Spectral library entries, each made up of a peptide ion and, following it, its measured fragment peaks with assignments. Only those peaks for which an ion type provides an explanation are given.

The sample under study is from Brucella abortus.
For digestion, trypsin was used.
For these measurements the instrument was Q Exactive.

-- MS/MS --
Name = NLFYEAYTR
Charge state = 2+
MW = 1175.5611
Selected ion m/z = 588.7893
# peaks
120.081 | 47 [imm F]; 136.076 | 27 [imm Y]
158.092 | 5 [y1-17]; 175.120 | 33 [y1]
200.140 | 80 [a2]; 228.135 | 23 [b2]
259.141 | 5 [y2-17]; 375.203 | 6 [b3]
510.270 | 29 [y4]; 639.312 | 21 [y5]
802.375 | 71 [y6]; 949.444 | 100 [y7]
Confidence in the match: near certain

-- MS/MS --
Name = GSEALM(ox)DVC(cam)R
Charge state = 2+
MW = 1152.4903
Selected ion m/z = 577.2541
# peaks
175.120 | 68 [y1]; 256.094 | 34 [b3-18]
335.153 | 18 [y2]; 549.245 | 58 [y4]
632.283 | 64 [y5-64]; 696.283 | 100 [y5]
745.365 | 31 [y6-64]; 809.366 | 35 [y6]
816.409 | 61 [y7-64]; 880.410 | 20 [y7]
Confidence in the match: near certain

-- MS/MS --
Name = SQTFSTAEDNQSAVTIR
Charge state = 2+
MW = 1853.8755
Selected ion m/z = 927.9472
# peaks
175.119 | 14 [y1]; 216.099 | 49 [b2]
299.134 | 46 [b3-18]; 317.147 | 35 [b3]
389.252 | 42 [y3]; 446.205 | 12 [b4-18]
488.326 | 9 [y4]; 559.356 | 10 [y5]
646.393 | 15 [y6]; 774.455 | 8 [y7]
888.492 | 41 [y8]; 1003.521 | 55 [y9]
1132.572 | 67 [y10]; 1203.592 | 66 [y11]
1304.643 | 57 [y12]; 1374.652 | 9 [y13-17]
1391.679 | 100 [y13]; 1538.752 | 33 [y14]
1639.793 | 32 [y15]
Confidence in the match: near certain